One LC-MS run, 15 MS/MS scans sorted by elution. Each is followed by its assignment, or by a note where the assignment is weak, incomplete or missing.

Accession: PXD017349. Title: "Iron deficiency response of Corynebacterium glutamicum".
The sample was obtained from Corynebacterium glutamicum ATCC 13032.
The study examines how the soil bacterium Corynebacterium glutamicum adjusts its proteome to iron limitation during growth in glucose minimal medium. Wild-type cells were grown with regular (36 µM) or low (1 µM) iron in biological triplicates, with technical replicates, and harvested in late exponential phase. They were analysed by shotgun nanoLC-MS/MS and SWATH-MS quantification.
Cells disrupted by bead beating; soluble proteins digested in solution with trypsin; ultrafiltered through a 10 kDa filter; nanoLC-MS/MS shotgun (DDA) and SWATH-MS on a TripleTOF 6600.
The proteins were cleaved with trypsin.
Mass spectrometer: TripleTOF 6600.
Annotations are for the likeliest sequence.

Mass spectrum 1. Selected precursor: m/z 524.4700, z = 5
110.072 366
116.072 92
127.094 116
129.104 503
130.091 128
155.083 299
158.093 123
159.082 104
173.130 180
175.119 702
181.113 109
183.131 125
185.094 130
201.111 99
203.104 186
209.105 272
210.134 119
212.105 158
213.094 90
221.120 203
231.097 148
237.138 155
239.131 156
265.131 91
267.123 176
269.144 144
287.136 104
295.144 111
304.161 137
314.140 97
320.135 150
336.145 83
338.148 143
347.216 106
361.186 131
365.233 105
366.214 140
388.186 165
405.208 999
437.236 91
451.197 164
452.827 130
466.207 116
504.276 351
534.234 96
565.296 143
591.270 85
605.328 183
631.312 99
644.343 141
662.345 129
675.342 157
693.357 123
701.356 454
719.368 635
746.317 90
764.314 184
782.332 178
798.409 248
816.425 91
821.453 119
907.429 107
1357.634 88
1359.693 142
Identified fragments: y1 +R (175.12) | y2 +E (304.16) | y3 +T (405.21) | y4 +V (504.28) | y5 +T (605.33) | y6 +G (662.35) | y7 +G (719.37) | y8 +P (816.43) | b3 +KVH (365.23) | b7 (821.45) | y1-NH3 (158.09) | y2-NH3 (287.14) | y3-NH3 (388.19) | y6-H2O (644.34) | y7-H2O (701.36) | y8-H2O (798.41) | b3-H2O (347.22) | internal-PG (155.08) | internal-TT (203.10) | internal-PGG (212.11) | internal-TE (231.10) | internal-HAE-H2O (320.14) | internal-HAE (338.15) | internal-HAEQ (466.21) | imm. H (110.07)
First choice: KVHAEQKPSEHTTELSPGGTVTER
ID confidence: 0.90
Alternative assignments: none found
Monoisotopic mass: 2617.3096 Da; Precursor mass error: +1.5 ppm; Source protein: Histidinol dehydrogenase (hisD, Q8NNT5); Measured neutral mass: 2617.314 Da; Stretches of unproven order: K1-H3, A4-K7, P8-S16

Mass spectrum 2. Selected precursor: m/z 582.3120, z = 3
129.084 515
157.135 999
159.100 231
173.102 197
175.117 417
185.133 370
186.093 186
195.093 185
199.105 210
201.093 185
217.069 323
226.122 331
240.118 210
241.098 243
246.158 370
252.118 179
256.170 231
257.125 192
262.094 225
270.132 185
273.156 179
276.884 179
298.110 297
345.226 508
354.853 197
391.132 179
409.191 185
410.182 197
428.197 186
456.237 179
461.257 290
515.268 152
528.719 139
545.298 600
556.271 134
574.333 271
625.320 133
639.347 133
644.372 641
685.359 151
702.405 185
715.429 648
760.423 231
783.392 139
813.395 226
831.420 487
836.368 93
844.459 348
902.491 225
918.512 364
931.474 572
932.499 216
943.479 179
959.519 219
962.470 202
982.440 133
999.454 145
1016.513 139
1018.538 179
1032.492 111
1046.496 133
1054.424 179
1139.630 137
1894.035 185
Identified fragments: y1 +R (175.12) | y2 +A (246.16) | y7 (760.42) | y9 +GT (918.51) | b3 +ALA (256.17) | b5 +EA (456.24) | y8-NH3 (844.46) | y10-NH3(2+) (515.27) | a2 (157.14)
First choice: ALAEADKQGTSALKDAR
ID confidence: 0.90
Alternative assignments: none found
Monoisotopic mass: 1743.9115 Da; Precursor mass error: +1.5 ppm; Source protein: Late embryogenesis abundant protein (Cgl0033, Q8NUA6); Measured neutral mass: 1743.914 Da; Stretches of unproven order: A1-A3, E4-A5, D6-Q8, G9-T10, S11-D15

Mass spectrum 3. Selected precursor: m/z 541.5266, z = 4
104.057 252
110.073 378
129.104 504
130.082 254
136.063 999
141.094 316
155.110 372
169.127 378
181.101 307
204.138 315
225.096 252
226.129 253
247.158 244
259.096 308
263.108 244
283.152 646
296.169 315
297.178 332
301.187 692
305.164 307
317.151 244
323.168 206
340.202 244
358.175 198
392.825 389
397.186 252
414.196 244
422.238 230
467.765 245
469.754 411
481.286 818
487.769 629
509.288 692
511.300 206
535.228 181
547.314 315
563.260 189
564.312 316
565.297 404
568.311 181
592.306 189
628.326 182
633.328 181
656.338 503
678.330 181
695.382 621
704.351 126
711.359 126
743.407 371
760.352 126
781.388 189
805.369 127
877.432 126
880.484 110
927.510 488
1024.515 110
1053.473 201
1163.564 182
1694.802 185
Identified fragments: y2 +GK (204.14) | y3 +P (301.19) | y9 (927.51) | b5 (509.29) | a5 (481.29)
First choice: RPSPAM[Oxidation]MPPTPGQMPAKAPGK
ID confidence: 0.25
Alternative assignments: RPSPAMM[Oxidation]PPTPGQMPAKAPGK - 0.20; RPSPAMMPPTPGQM[Oxidation]PAKAPGK - 0.15
The peaks do not settle the modification site.
Measured neutral mass: 2162.077 Da

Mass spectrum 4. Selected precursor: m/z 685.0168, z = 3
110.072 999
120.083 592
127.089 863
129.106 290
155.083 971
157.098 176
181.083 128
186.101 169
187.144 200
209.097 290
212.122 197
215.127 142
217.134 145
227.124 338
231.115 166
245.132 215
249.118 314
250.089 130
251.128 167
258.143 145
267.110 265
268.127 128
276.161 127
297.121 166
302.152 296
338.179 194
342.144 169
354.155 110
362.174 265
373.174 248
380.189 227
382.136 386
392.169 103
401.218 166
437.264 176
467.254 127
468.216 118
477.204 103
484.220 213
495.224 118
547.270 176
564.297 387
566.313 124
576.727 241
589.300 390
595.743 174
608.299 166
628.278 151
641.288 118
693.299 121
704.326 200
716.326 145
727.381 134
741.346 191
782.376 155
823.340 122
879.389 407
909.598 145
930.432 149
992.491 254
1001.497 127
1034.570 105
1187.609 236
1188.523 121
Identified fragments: y2 +EK (276.16) | y5 +AQN (589.30) | y6 +D (704.33) | b2 +GP (155.08) | b3 +F (302.15) | b4 +V (401.22) | y2-H2O (258.14) | y3-NH3 (373.17) | a2 (127.09) | internal-FVD (362.17) | internal-DEHL (495.22) | imm. H (110.07) | imm. F (120.08)
First choice: GPFVDEHLLNKVDAQNEK
ID confidence: 0.90
Alternative assignments: none found
Monoisotopic mass: 2052.0276 Da; Precursor mass error: +0.5 ppm; Source protein: Small ribosomal subunit protein uS19 (rpsS, P66482); Measured neutral mass: 2052.029 Da; Stretches of unproven order: G1-P2, D5-V12, A14-N16, E17-K18

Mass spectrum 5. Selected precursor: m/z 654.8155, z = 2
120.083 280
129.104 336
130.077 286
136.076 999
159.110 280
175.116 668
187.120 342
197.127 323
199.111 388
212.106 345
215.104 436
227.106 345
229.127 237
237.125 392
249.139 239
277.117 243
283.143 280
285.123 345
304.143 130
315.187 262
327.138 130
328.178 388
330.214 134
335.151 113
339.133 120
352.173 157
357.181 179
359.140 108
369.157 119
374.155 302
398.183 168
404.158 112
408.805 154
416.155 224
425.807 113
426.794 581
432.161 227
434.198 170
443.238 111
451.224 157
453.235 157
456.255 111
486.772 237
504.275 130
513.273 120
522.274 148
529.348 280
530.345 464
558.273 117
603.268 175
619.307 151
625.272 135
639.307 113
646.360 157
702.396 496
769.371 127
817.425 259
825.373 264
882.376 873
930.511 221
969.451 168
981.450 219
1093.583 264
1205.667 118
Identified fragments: y1 +R (175.12) | y3 +FE (451.22) | y4 +A (522.27) | y8 (882.38) | y9 +V (981.45) | b2 +VD (215.10) | y3-NH3 (434.20) | imm. F (120.08)
First choice: VDLVGGDMAFER
ID confidence: 0.99
Alternative assignments: none found
Monoisotopic mass: 1307.6180 Da; Precursor mass error: -1.2 ppm; Source protein: Small ribosomal subunit protein uS4 (rpsD, Q8NSV4); Measured neutral mass: 1307.616 Da; Stretches of unproven order: V1-D2, G5-M8, F10-E11

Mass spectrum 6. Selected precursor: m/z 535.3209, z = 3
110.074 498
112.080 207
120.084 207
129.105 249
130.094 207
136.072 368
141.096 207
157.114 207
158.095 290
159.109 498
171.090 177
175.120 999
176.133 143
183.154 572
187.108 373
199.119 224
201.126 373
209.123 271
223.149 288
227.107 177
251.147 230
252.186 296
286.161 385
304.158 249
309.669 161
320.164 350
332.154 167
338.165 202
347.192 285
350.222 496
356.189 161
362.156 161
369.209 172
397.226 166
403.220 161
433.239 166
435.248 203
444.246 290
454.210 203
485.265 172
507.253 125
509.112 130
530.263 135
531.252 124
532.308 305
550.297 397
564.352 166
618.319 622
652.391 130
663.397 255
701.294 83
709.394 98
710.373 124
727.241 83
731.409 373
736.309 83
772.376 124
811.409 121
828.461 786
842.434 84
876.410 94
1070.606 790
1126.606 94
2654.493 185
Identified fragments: y1 +R (175.12) | y2 +E (304.16) | y5 +GKE (618.32) | y5(2+) (309.67) | y6 +L (731.41) | y7 +P (828.46) | b3 +LVH (350.22) | y1-NH3 (158.10) | b4-H2O(2+) (223.15) | imm. H (110.07)
First choice: LVHLSLLPLGKEER
ID confidence: 0.90
Alternative assignments: none found
Monoisotopic mass: 1602.9457 Da; Precursor mass error: -3.0 ppm; Source protein: succinate dehydrogenase (Cgl0372, Q8NTD5); Measured neutral mass: 1602.941 Da; Stretches of unproven order: L1-H3, L4-L7, G10-E12

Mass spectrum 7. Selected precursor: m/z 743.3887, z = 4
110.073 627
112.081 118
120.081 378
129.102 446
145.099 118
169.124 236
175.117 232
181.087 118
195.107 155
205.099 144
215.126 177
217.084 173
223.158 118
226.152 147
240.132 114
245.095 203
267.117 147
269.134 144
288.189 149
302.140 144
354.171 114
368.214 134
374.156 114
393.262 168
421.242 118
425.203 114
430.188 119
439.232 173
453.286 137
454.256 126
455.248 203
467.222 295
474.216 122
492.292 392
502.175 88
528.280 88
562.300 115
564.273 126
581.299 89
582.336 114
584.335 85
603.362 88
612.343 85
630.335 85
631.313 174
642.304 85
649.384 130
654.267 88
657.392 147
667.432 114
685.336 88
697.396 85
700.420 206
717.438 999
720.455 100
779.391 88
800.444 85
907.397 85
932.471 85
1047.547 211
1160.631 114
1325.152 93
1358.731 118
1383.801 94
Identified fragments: y1 +R (175.12) | y4 +GFL (492.29) | y6 +PK (717.44) | y9 +NTD (1047.55) | y10 +I (1160.63) | b2 +TD (217.08) | b4 +LH (467.22) | b5 +P (564.27) | y5-NH3 (603.36) | y6-NH3 (700.42) | imm. H (110.07) | imm. F (120.08)
First choice: TDLHPVKQEIFNTAESINTDPKGFLR
ID confidence: 0.90
Alternative assignments: none found
Monoisotopic mass: 2969.5247 Da; Precursor mass error: +0.3 ppm; Source protein: DUF402 domain-containing protein (Cgl1096, Q8NRF3); Measured neutral mass: 2969.526 Da; Stretches of unproven order: T1-D2, L3-H4, V6-S16, N18-D20, P21-K22, G23-L25

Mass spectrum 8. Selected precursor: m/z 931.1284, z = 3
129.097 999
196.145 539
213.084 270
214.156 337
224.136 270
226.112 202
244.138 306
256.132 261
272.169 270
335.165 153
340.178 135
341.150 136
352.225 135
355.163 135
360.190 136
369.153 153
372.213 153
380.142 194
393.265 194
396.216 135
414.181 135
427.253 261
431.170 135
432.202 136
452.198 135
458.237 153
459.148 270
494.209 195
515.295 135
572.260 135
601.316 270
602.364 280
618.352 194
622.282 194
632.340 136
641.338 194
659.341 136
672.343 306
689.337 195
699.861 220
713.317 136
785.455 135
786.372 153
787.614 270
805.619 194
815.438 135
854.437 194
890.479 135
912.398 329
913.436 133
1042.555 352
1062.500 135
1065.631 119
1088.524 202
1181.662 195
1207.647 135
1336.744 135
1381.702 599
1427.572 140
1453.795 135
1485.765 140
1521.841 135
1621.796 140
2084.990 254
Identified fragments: y2 +PR (272.17) | y4(2+) +QS (244.14) | y5 +N (601.32) | y6 +A (672.34) | y18 (2084.99) | y12-NH3 (1381.70) | b2-H2O (224.14) | b4-H2O (515.30) | a2 (214.16)
First choice: QLKYSSPDMDLDSLQRELANQSPR
ID confidence: 0.60
Alternative assignments: none found
Measured neutral mass: 2790.363 Da

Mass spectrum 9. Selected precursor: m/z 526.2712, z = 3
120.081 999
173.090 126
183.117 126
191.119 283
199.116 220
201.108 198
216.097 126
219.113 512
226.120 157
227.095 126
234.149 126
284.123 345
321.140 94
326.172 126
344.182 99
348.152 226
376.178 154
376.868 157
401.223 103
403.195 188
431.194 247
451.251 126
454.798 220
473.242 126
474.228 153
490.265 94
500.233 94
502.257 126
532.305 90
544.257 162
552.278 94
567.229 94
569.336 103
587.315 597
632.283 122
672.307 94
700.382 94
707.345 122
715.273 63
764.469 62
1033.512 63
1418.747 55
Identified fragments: y2 +SK (234.15) | y5 +QGA (490.27) | y6 +P (587.32) | y10 (1033.51) | b2 +AF (219.11) | b3 +E (348.15) | y4-NH3(2+) (173.09) | y5-NH3 (473.24) | a2 (191.12) | internal-GAS (216.10) | internal-PQ (226.12) | internal-PEG (284.12) | internal-EVP (326.17) | internal-PEGF (431.19) | imm. F (120.08)
First choice: AFEVPEGFIPQGASK
ID confidence: 0.90
Alternative assignments: none found
Monoisotopic mass: 1575.7933 Da; Precursor mass error: -1.0 ppm; Source protein: Tryptophan--tRNA ligase (trpS, Q8NSJ4); Measured neutral mass: 1575.792 Da; Stretches of unproven order: A1-F2, V4-P5, E6-I9, Q11-A13, S14-K15

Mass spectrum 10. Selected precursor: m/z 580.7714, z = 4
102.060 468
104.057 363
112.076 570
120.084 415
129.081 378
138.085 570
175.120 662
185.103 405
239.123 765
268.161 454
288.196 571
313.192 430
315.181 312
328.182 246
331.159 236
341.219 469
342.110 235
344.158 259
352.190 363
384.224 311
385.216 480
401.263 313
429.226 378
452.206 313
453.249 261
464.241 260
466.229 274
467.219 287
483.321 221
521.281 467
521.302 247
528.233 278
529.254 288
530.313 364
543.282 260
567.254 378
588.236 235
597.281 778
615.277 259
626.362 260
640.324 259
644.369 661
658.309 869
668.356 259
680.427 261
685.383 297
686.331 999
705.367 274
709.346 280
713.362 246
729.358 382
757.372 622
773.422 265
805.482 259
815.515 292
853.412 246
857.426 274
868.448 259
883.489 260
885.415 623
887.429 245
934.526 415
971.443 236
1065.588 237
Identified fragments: y1 +R (175.12) | y5 (644.37) | y6 +E (773.42) | y15(2+) (853.41) | b6 (615.28) | b7 +A (686.33) | b8 +A (757.37) | b9 +Q (885.42) | y5-H2O (626.36) | y7-NH3 (887.43) | y12-H2O(2+) (709.35) | b6-H2O (597.28) | a9 (857.43) | imm. M (104.06)
First choice: NRDAASAAQMAVDDMENEILR
ID confidence: 0.90
Alternative assignments: none found
Monoisotopic mass: 2319.0583 Da; Precursor mass error: -0.8 ppm; Source protein: Zn-ribbon protein, possibly nucleic acid-binding (Cgl2237, Q8NNG7); Measured neutral mass: 2319.056 Da; Stretches of unproven order: N1-S6, M10-M15, N17-L20

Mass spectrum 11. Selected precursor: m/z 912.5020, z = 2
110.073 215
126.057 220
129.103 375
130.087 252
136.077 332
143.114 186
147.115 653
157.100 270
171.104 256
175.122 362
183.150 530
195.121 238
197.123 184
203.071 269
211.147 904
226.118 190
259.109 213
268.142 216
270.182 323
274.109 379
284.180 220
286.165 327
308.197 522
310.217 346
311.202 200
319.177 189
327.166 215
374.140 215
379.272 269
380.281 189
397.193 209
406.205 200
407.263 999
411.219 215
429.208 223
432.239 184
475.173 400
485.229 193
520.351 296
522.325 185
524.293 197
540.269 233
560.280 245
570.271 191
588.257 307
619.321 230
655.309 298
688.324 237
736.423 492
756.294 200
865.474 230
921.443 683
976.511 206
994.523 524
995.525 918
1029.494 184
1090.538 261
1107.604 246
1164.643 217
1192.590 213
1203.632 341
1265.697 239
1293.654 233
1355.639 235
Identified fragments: y1 +K (147.12) | y4 +DAV (432.24) | y10 (1090.54) | y11 +I (1203.63) | b5 (522.33) | y1-H2O (129.10) | y1-NH3 (130.09) | y8-NH3(2+) (429.21)
First choice: LTPPLVITDEEIADAVK
ID confidence: 0.90
Alternative assignments: none found
Monoisotopic mass: 1822.9928 Da; Precursor mass error: -1.8 ppm; Source protein: Acetylornithine aminotransferase (argD, Q59282); Measured neutral mass: 1822.989 Da; Stretches of unproven order: L1-L5, T8-A13, D14-V16
Another precursor seems to contribute: VGLIATNGLIEADIYGNVNSTNVSGSR (3+), giving b2 (157.10) | y1 (175.12) | b3 (270.18) | y3 (319.18) | y6 (619.32) | y9 (921.44)

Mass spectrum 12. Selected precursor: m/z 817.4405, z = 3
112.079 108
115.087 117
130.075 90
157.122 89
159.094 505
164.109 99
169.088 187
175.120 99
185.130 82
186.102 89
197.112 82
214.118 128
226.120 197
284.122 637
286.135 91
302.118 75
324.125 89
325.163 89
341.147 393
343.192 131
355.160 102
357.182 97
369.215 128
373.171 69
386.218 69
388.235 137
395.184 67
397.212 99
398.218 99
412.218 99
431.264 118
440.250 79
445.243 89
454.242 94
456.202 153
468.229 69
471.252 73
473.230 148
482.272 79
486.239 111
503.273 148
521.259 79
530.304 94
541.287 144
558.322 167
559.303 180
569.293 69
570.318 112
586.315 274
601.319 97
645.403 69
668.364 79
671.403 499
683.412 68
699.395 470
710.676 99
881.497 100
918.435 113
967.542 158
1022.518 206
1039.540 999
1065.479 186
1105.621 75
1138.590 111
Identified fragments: y4 (431.26) | y6 +TI (645.40) | b5 (473.23) | b6 +I (586.32) | b7 +L (699.40) | b10 +PQD (1039.54) | b11 +V (1138.59) | y3-NH3 (343.19) | b5-NH3 (456.20) | b6-NH3 (569.29) | b9-NH3(2+) (454.24) | b10-NH3 (1022.52) | a6 (558.32) | a7 (671.40) | internal-PQD (341.15) | internal-AAET (373.17) | internal-PADI (397.21)
First choice: RGGMAILPQDVPADIAAETIANVK
ID confidence: 0.90
Alternative assignments: none found
Monoisotopic mass: 2449.2999 Da; Precursor mass error: -0.1 ppm; Source protein: GMP reductase (guaB1, Q8NM99); Measured neutral mass: 2449.300 Da; Stretches of unproven order: R1-A5, P8-D10, P12-E18, T19-I20, A21-K24

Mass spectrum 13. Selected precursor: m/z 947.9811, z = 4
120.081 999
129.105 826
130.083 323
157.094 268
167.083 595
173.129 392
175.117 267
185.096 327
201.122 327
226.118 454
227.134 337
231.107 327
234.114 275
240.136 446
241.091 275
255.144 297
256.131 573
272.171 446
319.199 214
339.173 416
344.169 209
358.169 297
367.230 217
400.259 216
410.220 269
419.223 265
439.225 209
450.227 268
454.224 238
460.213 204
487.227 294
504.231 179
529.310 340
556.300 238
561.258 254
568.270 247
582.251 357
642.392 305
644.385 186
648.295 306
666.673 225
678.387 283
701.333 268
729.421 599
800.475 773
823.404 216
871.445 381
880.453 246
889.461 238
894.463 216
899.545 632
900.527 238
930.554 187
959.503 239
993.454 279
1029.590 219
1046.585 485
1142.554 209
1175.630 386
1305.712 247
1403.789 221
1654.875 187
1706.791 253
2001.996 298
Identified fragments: y1 +R (175.12) | y2 +P (272.17) | y3 +K (400.26) | y4 +E (529.31) | y5 +L (642.39) | y6 +S (729.42) | y7 +A (800.48) | y8 +V (899.55) | y9 +F (1046.59) | y10 +E (1175.63) | y16(2+) (880.45) | b6 (648.30) | b8 +KL (889.46) | y2-NH3 (255.14) | y9-NH3 (1029.59) | b8-H2O (871.45) | imm. F (120.08)
First choice: STDKTDKLIADHGSEGNFIPSATVEEFVASLEKPR
ID confidence: 0.90
Alternative assignments: none found
Monoisotopic mass: 3787.8905 Da; Precursor mass error: +1.3 ppm; Source protein: 6-phosphogluconate dehydrogenase, decarboxylating (Cgl1452, Q8NQI2); Measured neutral mass: 3787.895 Da; Stretches of unproven order: S1-D6, K7-L8, I9-I19, P20-E25

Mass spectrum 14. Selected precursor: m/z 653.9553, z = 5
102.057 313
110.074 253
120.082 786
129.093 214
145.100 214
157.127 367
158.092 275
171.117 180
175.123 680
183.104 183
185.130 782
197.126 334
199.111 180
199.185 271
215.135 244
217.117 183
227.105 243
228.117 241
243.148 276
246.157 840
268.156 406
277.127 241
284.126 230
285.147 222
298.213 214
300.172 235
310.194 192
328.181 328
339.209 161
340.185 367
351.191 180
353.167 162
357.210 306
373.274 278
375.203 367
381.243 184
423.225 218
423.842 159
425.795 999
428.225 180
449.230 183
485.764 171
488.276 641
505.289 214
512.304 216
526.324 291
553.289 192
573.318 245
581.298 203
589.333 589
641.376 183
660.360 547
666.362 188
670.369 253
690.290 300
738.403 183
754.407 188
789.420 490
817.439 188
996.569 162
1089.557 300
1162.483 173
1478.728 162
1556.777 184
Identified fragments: y2 +AR (246.16) | y3 +E (375.20) | y4 +L (488.28) | y5 +T (589.33) | y6 +A (660.36) | y7 +E (789.42) | b2 +LA (185.13) | b3 +I (298.21) | y1-NH3 (158.09) | internal-PEL (340.19) | imm. H (110.07) | imm. F (120.08)
First choice: LAIITAPNKDGILKHFEEFPELEATLEAR
ID confidence: 0.90
Alternative assignments: none found
Monoisotopic mass: 3264.7394 Da; Precursor mass error: +0.2 ppm; Source protein: UTP--glucose-1-phosphate uridylyltransferase (Cgl0367, Q8NTE0); Measured neutral mass: 3264.740 Da; Stretches of unproven order: L1-A2, I4-L22, A28-R29

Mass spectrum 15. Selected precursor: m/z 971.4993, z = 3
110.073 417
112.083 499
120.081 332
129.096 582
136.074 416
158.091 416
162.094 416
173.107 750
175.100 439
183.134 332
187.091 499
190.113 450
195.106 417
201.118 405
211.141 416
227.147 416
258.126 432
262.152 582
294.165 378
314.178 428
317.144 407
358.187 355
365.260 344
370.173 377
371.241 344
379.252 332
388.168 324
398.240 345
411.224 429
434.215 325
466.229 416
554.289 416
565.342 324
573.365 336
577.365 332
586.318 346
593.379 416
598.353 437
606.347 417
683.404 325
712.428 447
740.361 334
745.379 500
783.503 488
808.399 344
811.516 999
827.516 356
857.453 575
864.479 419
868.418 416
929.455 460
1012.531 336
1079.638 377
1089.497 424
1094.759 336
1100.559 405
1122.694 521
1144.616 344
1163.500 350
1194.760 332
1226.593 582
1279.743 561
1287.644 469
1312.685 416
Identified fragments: y2 +SR (262.15) | y6 (740.36) | y7 +Q (868.42) | b7 (811.52) | b10 +PLT (1122.69) | y1-NH3 (158.09) | imm. H (110.07) | imm. Y (136.07)
First choice: TDRLILVPLTVELEDEAHQIYSDSR
ID confidence: 0.90
Alternative assignments: none found
Monoisotopic mass: 2911.4927 Da; Precursor mass error: -5.7 ppm; Source protein: Acetyltransferases, including N-acetylases of ribosomal proteins (Cgl1423, Q8NQL1); Measured neutral mass: 2911.476 Da; Stretches of unproven order: T1-V7, P8-T10, V11-H18, I20-D23, S24-R25